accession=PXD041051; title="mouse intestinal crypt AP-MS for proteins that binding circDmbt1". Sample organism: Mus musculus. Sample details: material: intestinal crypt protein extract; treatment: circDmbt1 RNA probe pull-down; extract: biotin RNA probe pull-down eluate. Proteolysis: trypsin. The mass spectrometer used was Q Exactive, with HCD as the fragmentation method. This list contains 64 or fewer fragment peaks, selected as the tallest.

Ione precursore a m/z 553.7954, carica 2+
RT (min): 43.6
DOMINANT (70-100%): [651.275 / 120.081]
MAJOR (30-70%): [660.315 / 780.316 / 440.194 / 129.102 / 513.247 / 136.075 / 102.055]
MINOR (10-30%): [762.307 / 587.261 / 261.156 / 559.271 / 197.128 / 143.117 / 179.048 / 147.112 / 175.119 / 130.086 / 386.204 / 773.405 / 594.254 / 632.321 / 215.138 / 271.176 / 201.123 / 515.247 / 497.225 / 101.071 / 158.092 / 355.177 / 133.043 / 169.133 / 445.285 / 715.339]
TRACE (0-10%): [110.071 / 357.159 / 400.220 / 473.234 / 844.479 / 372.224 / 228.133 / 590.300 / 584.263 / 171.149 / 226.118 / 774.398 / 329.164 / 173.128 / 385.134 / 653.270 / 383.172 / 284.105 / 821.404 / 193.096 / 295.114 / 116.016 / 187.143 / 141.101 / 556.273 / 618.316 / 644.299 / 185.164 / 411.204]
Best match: QSADFLAINK
How sure: 90%
Alternatives: none
Modified residues: none; Monoisotopic mass: 1105.5768 Da; Error: -0.5 ppm; Cleavages seen: 3 of 9; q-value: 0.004; From protein: Dedicator of cytokinesis protein 11 (Dock11, A2AF47); Protein positions: 947-956; Species: Mus musculus; Measured neutral mass: 1105.576 Da
Peaks accounted for:
101.071  a1
120.081  imm F
129.102  y1-H2O
130.086  y1-NH3
147.112  y1
261.156  y2
271.176  y5-NH3 2+
385.134  b4-NH3
445.285  y4
644.299  b6-H2O
715.339  b7-H2O